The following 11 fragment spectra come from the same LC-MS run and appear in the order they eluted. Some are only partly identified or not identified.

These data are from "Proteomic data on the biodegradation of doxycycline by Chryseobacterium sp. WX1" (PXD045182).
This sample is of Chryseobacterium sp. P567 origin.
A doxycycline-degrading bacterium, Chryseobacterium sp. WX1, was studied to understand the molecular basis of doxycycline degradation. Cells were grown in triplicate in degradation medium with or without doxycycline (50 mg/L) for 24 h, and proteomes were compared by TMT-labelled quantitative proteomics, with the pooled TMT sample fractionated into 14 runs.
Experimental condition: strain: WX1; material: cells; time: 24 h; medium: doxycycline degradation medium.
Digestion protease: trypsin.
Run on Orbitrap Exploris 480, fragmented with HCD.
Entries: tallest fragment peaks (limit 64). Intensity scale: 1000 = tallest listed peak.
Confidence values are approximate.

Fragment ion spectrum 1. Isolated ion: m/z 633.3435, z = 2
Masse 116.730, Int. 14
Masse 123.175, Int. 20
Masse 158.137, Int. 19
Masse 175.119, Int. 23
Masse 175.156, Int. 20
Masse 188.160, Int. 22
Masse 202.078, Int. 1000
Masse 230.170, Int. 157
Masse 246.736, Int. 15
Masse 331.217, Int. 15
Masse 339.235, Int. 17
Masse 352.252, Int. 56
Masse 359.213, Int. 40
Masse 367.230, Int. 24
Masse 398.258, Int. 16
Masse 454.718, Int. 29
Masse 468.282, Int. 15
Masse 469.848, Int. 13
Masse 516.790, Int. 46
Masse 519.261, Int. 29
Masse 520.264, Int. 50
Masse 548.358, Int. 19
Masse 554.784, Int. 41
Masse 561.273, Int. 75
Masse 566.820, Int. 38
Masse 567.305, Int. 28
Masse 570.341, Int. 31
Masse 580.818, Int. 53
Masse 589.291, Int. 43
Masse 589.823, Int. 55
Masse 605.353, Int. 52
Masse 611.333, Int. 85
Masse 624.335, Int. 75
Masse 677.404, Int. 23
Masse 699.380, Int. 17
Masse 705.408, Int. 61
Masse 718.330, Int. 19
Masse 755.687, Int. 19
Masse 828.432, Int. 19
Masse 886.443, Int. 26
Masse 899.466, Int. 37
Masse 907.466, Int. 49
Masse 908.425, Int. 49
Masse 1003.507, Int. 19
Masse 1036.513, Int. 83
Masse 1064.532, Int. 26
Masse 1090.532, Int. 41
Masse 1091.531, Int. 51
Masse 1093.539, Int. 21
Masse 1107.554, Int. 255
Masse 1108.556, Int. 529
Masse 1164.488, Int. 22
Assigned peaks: 548.358 [y3], 677.404 [y4], 828.432 [y5], 899.466 [y6], 367.230 [b1], 589.291 [b3], 718.330 [b4], 339.235 [a1], 230.170 [whole tag]
Peptide: (tmt)-HAEETAK(tmt) and a sodium ion in place of a proton (+21.982 Da), position not fixed by the fragments [40%]

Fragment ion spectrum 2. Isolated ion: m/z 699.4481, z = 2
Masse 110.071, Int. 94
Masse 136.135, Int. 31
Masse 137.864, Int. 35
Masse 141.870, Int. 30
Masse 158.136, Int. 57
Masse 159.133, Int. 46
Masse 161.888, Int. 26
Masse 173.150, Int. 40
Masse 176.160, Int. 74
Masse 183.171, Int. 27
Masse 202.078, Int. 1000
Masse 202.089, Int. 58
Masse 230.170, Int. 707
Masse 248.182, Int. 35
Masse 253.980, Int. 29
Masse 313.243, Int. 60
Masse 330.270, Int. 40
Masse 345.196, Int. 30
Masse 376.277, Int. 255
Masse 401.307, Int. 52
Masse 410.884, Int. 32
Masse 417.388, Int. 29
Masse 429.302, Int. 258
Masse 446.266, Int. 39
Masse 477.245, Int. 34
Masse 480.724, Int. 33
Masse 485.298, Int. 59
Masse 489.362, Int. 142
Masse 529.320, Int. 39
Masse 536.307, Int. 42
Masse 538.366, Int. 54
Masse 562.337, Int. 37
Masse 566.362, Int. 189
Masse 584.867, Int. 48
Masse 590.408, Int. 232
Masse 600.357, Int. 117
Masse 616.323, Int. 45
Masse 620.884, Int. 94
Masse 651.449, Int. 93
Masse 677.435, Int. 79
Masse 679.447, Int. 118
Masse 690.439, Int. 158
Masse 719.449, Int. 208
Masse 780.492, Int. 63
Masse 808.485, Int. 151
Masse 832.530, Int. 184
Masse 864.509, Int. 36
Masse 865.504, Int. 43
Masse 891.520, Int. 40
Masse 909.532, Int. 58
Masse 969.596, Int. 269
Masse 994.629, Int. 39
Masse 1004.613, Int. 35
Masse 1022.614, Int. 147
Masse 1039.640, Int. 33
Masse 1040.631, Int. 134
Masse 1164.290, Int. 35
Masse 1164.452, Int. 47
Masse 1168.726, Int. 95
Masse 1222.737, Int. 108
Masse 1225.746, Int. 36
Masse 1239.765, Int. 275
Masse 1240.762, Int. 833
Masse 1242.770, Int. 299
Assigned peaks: 376.277 [y1], 489.362 [y2], 590.408 [y3], 719.449 [y4], 832.530 [y5], 969.596 [y6], 485.298 [y6 2+], 1040.631 [y7], 429.302 [b2], 566.362 [b3], 679.447 [b4], 808.485 [b5], 909.532 [b6], 1022.614 [b7], 891.520 [b6-H2O], 446.266 [b6-H2O 2+], 1004.613 [b7-H2O], 330.270 [a1], 401.307 [a2], 538.366 [a3], 651.449 [a4], 780.492 [a5], 994.629 [a7], 690.439 [precursor-H2O 2+], 110.071 [H immonium], 230.170 [whole tag]
Peptide: (tmt)-KAHLETLK(tmt) [75%]; or K(tmt)AHLETLK(tmt) [20%]
The fragments leave the site open.

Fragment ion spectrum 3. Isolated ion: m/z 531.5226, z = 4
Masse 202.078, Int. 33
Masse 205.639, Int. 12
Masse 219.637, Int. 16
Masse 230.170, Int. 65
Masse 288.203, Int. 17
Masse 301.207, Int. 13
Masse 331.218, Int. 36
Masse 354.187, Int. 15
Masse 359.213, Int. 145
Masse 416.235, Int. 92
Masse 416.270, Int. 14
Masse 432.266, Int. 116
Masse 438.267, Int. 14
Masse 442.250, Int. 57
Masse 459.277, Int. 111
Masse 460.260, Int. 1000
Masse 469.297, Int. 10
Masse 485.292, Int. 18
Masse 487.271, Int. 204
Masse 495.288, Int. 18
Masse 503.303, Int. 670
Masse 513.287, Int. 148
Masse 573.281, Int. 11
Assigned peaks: none
Peptide: unidentified

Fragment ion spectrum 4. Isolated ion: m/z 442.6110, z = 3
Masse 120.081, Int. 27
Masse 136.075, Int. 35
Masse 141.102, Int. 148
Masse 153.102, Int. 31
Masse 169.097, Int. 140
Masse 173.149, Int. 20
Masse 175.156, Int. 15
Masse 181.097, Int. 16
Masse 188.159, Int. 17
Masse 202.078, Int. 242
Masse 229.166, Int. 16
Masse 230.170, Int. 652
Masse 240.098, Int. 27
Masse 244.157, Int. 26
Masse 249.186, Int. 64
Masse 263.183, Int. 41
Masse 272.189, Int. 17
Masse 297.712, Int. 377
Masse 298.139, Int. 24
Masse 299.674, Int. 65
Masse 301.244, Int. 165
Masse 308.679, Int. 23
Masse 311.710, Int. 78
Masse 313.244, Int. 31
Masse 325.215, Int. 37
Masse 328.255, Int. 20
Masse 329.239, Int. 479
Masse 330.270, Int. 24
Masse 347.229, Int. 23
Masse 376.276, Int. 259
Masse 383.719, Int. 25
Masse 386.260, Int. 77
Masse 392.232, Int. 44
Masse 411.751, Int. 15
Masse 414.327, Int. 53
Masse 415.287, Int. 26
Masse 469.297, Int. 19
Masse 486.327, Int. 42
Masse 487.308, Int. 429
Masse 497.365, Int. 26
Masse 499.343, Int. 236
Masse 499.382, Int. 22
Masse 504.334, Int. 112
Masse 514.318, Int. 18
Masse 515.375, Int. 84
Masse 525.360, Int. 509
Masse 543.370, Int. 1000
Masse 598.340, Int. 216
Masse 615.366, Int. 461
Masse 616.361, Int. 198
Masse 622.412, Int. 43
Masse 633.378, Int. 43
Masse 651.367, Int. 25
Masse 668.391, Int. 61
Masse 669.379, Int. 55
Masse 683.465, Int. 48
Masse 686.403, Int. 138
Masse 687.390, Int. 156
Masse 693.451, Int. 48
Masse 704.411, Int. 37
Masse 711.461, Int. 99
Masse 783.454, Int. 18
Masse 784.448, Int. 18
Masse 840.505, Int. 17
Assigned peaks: 376.276 [y1], 504.334 [y2], 615.366 [y3], 686.403 [y4], 783.454 [y5], 392.232 [y5 2+], 329.239 [b1], 543.370 [b3], 711.461 [b5], 486.327 [y2-H2O], 487.308 [y2-NH3], 244.157 [y2-NH3 2+], 598.340 [y3-NH3], 299.674 [y3-NH3 2+], 668.391 [y4-H2O], 669.379 [y4-NH3], 383.719 [y5-NH3 2+], 525.360 [b3-H2O], 622.412 [b4-H2O], 693.451 [b5-H2O], 301.244 [a1], 414.327 [a2], 515.375 [a3], 683.465 [a5], 141.102 [internal PA-CO], 169.097 [internal PA], 240.098 [internal E(-h2o)Q], 230.170 [whole tag]
Peptide: (tmt)-VLTPAE(-h2o)QK(tmt) [75%]

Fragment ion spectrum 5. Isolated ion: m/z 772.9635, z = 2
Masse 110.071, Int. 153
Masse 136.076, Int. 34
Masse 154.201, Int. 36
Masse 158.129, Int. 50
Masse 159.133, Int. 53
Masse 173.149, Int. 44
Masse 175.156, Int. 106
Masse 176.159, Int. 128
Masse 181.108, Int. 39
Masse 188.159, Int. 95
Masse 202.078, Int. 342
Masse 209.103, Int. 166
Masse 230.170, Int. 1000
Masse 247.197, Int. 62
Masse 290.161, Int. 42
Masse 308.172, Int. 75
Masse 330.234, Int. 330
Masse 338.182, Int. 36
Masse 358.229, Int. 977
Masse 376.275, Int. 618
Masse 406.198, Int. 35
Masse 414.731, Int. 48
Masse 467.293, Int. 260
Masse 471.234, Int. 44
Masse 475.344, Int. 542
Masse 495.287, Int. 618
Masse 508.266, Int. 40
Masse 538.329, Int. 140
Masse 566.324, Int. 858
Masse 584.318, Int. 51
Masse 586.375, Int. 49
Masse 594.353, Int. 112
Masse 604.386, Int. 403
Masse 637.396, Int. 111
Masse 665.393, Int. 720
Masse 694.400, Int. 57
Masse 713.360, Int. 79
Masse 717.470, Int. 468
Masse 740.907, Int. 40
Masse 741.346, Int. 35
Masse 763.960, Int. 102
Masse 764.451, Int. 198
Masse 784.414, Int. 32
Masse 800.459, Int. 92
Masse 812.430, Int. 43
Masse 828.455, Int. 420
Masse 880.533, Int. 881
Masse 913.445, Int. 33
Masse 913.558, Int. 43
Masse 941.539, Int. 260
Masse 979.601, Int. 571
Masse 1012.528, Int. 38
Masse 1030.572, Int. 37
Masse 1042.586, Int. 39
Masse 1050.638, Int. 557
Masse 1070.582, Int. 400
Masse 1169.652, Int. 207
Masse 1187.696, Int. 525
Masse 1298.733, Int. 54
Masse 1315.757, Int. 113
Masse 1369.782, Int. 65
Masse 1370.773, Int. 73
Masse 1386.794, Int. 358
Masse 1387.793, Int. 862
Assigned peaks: 376.275 [y1], 475.344 [y2], 604.386 [y3], 717.470 [y4], 880.533 [y5], 979.601 [y6], 1050.638 [y7], 1187.696 [y8], 594.353 [y8 2+], 358.229 [b1], 495.287 [b2], 566.324 [b3], 665.393 [b4], 828.455 [b5], 414.731 [b5 2+], 941.539 [b6], 1070.582 [b7], 1169.652 [b8], 586.375 [y3-H2O], 330.234 [a1], 467.293 [a2], 538.329 [a3], 637.396 [a4], 800.459 [a5], 1042.586 [a7], 763.960 [precursor-H2O 2+], 764.451 [precursor-NH3 2+], 181.108 [internal HA-CO], 209.103 [internal HA], 308.172 [internal HAV], 406.198 [internal YLE], 471.234 [internal HAVY], 110.071 [H immonium], 136.076 [Y immonium], 230.170 [whole tag]
Peptide: (tmt)-QHAVYLEVK(tmt) [99%]
Precursor error: -0.2 ppm
Cleavages seen: 8 of 8
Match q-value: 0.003

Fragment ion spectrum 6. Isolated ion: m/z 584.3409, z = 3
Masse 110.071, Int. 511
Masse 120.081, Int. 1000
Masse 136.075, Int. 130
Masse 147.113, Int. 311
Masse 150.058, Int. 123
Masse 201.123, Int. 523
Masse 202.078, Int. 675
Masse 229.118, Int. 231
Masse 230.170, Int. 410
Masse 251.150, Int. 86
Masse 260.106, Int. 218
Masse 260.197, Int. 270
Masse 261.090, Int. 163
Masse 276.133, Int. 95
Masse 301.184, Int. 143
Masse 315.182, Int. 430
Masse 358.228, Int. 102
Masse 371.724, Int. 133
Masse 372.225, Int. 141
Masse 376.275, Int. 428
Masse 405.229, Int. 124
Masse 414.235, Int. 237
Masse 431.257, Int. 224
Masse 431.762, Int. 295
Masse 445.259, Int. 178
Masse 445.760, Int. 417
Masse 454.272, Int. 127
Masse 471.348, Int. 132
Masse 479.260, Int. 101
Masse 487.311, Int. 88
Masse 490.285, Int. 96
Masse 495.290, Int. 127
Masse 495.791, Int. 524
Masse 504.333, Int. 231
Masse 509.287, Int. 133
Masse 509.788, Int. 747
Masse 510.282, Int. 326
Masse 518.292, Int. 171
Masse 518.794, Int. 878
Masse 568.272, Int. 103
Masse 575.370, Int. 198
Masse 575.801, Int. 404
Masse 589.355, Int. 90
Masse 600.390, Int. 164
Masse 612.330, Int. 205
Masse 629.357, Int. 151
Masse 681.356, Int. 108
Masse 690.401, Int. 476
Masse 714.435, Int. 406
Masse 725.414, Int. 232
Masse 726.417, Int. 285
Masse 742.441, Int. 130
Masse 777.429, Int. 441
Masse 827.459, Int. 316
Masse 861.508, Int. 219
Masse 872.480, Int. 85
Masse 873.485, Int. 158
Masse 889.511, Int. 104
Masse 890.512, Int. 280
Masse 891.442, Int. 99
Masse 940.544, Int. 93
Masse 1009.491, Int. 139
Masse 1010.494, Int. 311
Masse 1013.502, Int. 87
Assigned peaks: 376.275 [y1], 504.333 [y2], 575.370 [y3], 690.401 [y4], 777.429 [y5], 890.512 [y6], 445.760 [y6 2+], 471.348 [b2], 600.390 [b3], 714.435 [b4], 861.508 [b5], 431.257 [b5 2+], 487.311 [y2-NH3], 873.485 [y6-NH3], 120.081 [F immonium], 230.170 [whole tag]
Peptide: K(tmt)LENFLSDAQK(tmt) [95%]
Precursor error: -1.3 ppm
Cleavages seen: 9 of 10
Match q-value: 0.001

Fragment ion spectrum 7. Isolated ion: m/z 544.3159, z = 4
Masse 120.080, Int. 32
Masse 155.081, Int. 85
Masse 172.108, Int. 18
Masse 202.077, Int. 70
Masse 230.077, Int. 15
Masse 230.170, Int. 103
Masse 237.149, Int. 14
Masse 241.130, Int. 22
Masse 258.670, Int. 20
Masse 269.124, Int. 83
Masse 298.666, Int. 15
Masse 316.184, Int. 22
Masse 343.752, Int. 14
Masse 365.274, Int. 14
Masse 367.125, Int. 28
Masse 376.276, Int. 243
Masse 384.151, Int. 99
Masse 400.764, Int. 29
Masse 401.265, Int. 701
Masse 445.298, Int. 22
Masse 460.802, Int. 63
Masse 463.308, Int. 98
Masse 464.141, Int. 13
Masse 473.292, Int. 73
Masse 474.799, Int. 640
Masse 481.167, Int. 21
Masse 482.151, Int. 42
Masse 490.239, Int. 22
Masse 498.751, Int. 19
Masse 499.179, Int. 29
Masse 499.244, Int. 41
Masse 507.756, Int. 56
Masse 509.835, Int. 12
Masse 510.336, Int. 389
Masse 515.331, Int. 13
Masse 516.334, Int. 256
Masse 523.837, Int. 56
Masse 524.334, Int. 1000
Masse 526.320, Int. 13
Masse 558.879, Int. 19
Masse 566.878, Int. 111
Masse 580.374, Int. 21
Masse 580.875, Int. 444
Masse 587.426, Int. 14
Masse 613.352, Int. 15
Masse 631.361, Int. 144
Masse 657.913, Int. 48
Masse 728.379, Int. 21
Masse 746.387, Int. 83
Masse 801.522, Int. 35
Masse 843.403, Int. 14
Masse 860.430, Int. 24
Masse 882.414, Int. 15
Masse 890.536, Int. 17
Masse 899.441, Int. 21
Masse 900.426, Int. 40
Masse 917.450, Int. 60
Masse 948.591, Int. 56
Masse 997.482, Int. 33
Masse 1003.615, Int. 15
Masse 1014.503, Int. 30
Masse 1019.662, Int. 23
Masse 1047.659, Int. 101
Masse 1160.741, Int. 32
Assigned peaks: 376.276 [y1], 445.298 [y2], 516.334 [y3], 258.670 [y3 2+], 631.361 [y4], 316.184 [y4 2+], 746.387 [y5], 860.430 [y6], 917.450 [y7], 1014.503 [y8], 507.756 [y8 2+], 587.426 [b1], 343.752 [b2 2+], 801.522 [b3], 401.265 [b3 2+], 948.591 [b4], 474.799 [b4 2+], 1047.659 [b5], 524.334 [b5 2+], 1160.741 [b6], 580.875 [b6 2+], 657.913 [b8 2+], 613.352 [y4-H2O], 728.379 [y5-H2O], 843.403 [y6-NH3], 899.441 [y7-H2O], 900.426 [y7-NH3], 997.482 [y8-NH3], 498.751 [y8-H2O 2+], 499.244 [y8-NH3 2+], 515.331 [b5-H2O 2+], 1019.662 [a5], 155.081 [internal PG], 230.077 [internal ND], 269.124 [internal PGN], 384.151 [internal PGND], 499.179 [internal PGNDD], 120.080 [F immonium], 230.170 [whole tag]
Peptide: (tmt)-K(tmt)VDFVIPGNDDAS(-h2o)K(tmt) [70%]

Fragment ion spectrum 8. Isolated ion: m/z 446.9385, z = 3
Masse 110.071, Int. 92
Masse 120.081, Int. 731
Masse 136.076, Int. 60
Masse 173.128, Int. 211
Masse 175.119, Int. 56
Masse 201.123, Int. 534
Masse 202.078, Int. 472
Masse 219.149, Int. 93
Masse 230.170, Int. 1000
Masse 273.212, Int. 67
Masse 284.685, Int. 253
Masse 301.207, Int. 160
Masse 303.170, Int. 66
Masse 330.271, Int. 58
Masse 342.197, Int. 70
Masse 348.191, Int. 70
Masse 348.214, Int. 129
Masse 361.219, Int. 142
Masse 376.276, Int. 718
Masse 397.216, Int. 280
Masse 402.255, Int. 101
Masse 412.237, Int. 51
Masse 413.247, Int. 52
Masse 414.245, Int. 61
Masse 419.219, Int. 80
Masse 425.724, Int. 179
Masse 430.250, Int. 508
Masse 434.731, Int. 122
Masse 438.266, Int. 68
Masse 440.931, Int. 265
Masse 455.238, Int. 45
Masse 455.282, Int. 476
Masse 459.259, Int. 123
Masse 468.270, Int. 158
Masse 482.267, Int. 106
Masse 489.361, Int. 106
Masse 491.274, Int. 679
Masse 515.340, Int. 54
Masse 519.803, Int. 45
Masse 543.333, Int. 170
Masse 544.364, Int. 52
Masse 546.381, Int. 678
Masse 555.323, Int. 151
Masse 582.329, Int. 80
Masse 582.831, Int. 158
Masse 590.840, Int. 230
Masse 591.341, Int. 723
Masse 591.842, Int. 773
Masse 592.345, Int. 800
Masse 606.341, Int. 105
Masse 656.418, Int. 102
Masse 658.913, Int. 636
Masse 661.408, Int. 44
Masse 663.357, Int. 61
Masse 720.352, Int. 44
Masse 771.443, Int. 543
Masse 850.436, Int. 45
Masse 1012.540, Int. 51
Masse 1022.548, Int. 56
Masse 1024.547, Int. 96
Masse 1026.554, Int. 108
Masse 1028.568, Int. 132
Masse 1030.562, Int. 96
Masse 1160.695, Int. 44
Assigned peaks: 376.276 [y1], 489.361 [y2], 546.381 [y3], 342.197 [y4 2+], 455.282 [y6 2+], 519.803 [y7 2+], 301.207 [b1], 430.250 [b2], 543.333 [b3], 656.418 [b4], 412.237 [b2-H2O], 273.212 [a1], 402.255 [a2], 515.340 [a3], 440.931 [precursor-H2O 3+], 230.170 [whole tag]
Peptide: (tmt)-AEILDGLK(tmt) with a sodium ion in place of a proton (+21.982 Da); the site is not settled [90%]

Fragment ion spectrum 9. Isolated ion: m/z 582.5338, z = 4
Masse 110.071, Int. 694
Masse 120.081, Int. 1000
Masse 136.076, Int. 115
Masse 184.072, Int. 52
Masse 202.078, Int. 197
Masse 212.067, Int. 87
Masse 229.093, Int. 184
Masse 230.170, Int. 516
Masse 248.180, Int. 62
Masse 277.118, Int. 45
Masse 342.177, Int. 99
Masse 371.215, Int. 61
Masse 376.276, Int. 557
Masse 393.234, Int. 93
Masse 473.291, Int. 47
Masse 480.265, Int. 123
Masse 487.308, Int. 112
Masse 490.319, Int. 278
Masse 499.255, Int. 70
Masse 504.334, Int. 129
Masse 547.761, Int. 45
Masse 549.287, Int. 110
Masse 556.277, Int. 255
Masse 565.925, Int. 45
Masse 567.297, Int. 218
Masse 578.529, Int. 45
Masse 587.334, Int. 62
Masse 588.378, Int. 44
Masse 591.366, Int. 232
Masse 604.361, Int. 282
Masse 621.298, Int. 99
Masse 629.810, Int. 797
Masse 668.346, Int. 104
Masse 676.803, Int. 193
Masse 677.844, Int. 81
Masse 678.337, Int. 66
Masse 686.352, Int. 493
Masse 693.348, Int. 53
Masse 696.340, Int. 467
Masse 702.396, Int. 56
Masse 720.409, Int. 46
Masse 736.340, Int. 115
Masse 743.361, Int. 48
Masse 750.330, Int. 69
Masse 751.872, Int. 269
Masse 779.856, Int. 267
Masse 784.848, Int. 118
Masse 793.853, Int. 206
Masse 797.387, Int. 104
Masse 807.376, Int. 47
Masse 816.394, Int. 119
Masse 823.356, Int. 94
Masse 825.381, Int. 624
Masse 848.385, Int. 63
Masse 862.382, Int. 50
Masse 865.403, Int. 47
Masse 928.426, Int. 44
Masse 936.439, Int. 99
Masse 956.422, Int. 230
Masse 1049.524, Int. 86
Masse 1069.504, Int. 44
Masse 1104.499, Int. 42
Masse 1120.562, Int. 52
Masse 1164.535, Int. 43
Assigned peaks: none
Peptide: none found

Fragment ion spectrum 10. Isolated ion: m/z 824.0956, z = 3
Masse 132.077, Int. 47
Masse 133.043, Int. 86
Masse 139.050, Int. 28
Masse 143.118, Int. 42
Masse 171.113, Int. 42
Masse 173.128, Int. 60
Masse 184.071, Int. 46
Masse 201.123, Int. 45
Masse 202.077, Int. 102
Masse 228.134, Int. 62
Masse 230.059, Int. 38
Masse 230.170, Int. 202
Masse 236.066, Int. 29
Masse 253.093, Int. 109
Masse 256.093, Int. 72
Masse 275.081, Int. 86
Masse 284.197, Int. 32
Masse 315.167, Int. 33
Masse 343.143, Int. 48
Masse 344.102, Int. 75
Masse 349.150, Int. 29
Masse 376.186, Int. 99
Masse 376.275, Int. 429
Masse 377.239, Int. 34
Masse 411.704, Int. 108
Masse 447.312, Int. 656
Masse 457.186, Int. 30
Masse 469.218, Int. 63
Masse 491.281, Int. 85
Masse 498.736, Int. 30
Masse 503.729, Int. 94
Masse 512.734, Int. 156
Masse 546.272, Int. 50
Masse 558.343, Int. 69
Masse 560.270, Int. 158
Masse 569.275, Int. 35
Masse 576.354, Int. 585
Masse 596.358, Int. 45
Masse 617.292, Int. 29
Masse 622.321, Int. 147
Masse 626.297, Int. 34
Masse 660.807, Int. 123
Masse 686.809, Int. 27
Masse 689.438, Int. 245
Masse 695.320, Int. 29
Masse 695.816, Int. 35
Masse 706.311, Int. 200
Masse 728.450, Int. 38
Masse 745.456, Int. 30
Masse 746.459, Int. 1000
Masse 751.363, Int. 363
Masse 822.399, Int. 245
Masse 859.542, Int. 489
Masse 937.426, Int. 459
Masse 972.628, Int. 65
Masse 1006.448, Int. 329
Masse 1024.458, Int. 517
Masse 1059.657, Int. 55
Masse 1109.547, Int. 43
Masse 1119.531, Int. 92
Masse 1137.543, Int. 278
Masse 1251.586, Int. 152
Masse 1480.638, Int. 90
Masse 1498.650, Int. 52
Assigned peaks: 376.275 [y1], 447.312 [y2], 576.354 [y3], 689.438 [y4], 746.459 [y5], 859.542 [y6], 972.628 [y7], 1059.657 [y8], 377.239 [b1], 491.281 [b2], 622.321 [b3], 751.363 [b4], 822.399 [b5], 937.426 [b6], 1024.458 [b7], 1137.543 [b8], 1251.586 [b9], 1498.650 [b11], 558.343 [y3-H2O], 728.450 [y5-H2O], 1006.448 [b7-H2O], 1119.531 [b8-H2O], 1480.638 [b11-H2O], 1109.547 [a8], 143.118 [internal LG-CO], 171.113 [internal LG], 173.128 [internal SL-CO], 201.123 [internal SL], 228.134 [internal LN], 275.081 [internal NC(cam)], 284.197 [internal ILG], 315.167 [internal SLN], 133.043 [C(cam) immonium], 230.170 [whole tag]
Peptide: (tmt)-FNMEADSLNC(cam)SILGLEAK(tmt) [99%]
Precursor error: +0.0 ppm
Cleavages seen: 17 of 17
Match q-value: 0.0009

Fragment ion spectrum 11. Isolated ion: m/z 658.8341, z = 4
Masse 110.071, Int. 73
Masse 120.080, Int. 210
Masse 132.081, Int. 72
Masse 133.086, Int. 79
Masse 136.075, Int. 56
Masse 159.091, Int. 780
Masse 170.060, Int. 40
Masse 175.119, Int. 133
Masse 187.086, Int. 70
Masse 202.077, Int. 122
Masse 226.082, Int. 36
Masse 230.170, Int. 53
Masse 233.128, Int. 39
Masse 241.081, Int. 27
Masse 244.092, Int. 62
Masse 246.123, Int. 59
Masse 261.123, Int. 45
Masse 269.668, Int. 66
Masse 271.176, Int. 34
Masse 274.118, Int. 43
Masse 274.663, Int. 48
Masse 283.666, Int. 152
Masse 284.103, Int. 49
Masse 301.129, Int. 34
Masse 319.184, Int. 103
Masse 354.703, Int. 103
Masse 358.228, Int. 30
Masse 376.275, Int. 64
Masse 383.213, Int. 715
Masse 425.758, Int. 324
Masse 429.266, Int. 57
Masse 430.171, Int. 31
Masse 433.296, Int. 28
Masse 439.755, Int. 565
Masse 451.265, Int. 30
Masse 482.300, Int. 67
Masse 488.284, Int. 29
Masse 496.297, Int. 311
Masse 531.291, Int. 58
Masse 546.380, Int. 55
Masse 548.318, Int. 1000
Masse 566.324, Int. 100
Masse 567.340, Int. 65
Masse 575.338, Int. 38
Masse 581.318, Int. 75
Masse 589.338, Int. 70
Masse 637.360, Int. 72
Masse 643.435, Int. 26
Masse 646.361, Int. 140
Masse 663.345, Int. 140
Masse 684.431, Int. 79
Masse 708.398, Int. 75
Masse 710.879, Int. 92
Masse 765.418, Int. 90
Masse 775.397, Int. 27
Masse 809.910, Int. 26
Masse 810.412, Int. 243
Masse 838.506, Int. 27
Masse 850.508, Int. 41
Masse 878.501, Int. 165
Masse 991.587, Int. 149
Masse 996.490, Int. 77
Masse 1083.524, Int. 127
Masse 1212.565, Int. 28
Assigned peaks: 175.119 [y1], 451.265 [y3], 548.318 [y4], 274.663 [y4 2+], 663.345 [y5], 810.412 [y6], 996.490 [y7], 1083.524 [y8], 1212.565 [y9], 358.228 [b1], 429.266 [b2], 566.324 [b3], 283.666 [b3 2+], 637.360 [b4], 319.184 [b4 2+], 708.398 [b5], 354.703 [b5 2+], 765.418 [b6], 383.213 [b6 2+], 878.501 [b7], 439.755 [b7 2+], 991.587 [b8], 496.297 [b8 2+], 589.338 [b9 2+], 646.361 [b10 2+], 710.879 [b11 2+], 775.397 [b12 2+], 271.176 [y2-NH3], 531.291 [y4-NH3], 809.910 [b13-H2O 2+], 850.508 [a7], 226.082 [internal NE-H2O], 233.128 [internal PY-CO], 244.092 [internal NE], 246.123 [internal SW-CO], 261.123 [internal PY], 274.118 [internal SW], 301.129 [internal WN], 430.171 [internal WNE], 110.071 [H immonium], 120.080 [F immonium], 136.075 [Y immonium], 159.091 [W immonium], 230.170 [whole tag]
Peptide: (tmt)-QAHAAGLLWNEESWFDPYLR [99%]
Precursor error: -0.0 ppm
Cleavages seen: 18 of 19
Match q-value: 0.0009